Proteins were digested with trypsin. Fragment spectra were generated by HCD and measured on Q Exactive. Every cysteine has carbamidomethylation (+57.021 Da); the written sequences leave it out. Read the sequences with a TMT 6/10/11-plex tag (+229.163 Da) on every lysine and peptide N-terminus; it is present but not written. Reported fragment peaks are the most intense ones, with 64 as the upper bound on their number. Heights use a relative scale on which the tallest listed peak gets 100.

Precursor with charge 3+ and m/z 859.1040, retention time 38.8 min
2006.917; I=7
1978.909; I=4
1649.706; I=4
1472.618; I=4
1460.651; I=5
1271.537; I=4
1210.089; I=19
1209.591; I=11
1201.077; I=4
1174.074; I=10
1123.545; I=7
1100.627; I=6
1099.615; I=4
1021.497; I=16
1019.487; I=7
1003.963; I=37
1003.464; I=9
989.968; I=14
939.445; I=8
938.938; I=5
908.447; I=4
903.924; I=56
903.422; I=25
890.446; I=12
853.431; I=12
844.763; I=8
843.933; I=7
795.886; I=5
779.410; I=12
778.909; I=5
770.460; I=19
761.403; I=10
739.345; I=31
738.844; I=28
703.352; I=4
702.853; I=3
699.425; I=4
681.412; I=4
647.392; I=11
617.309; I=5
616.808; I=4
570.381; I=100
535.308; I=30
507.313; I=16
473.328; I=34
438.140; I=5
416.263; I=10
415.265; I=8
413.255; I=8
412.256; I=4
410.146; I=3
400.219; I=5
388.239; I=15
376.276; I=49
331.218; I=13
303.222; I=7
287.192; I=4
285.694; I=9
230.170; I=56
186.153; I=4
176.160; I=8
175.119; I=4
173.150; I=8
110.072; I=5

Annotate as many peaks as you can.
  230.170 intact tag
  285.694 y3++
  303.222 a1
  331.218 b1
  376.276 y1
  388.239 b2
  473.328 y2
  507.313 a3
  535.308 b3
  570.381 y3
  616.808 b9++
  617.309 b9++ 13C
  681.412 y4-H2O
  699.425 y4
  738.844 b11++
  739.345 b11++ 13C
  761.403 b5
  770.460 y5
  778.909 y12++
  853.431 prec-NH3+++
  890.446 b6
  903.422 b14++
  938.938 b15++
  939.445 b15++ 13C
  1003.464 b16++
  1019.487 b7
  1099.615 y8
  1100.627 y8 13C

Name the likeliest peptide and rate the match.
TGFPEEEGREDLTDAEPPK, 0.99

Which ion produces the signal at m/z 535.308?
Peak m/z 535.308 -> b3: the first 3 residues (TGF), charge 1+.

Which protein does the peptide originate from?
MIA SH3 domain ER export factor 3 (Mia3, A0ABK0LMS4), residues 656 to 674; it is shared, with other genes numbering 1.